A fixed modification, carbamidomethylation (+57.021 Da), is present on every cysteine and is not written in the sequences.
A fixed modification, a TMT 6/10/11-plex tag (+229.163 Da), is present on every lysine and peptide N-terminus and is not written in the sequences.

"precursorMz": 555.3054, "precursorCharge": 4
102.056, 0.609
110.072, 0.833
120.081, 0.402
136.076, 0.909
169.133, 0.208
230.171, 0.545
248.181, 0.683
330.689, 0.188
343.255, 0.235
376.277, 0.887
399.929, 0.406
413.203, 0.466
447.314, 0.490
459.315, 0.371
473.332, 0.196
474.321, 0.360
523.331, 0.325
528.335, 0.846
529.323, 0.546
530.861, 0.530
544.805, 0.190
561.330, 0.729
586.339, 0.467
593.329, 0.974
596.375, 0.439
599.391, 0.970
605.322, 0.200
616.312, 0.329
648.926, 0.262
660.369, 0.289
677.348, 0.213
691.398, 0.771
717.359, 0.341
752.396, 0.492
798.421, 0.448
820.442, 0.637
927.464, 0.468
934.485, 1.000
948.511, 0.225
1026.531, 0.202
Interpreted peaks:
376.277: y1
660.369: y3
330.689: y3 2+
544.805: y7 2+
593.329: y8 2+
343.255: b1
528.335: b4
691.398: b5
820.442: b6
934.485: b7
459.315: y2-CH4SO
596.375: y3-CH4SO
561.330: y8-CH4SO 2+
413.203: internal PTVD
102.056: immonium E
110.072: immonium H
136.076: immonium Y
230.171: cleaved tag
Shortlist:
* LAGGYENVPTVDIHM(ox)K (prob. 99%)
PTMs: oxidation on M15; Molecular formula: C93[13C]8H162N22[15N]2O29S; Monoisotopic mass: 2217.1869 Da; Mass error: +2.5 ppm; Share of listed intensity explained: 55%; Bond coverage: 9 of 15; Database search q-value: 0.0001; Measured neutral mass: 2217.192 Da
Likely co-fragmented peptide: EQETPVFTELSR, 3+, precursor 555.63. Ions: y5 605.322, b3 616.312, b4 717.359, y6 752.396, y8 948.511

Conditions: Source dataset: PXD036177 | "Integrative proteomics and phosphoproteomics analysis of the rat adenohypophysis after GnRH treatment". organism=Rattus norvegicus. Experimental condition: material: adenohypophysis; multiplexed conditions: negative control and GnRH (gonadorelin) treated. Digest: trypsin. These are HCD spectra acquired on Q Exactive HF.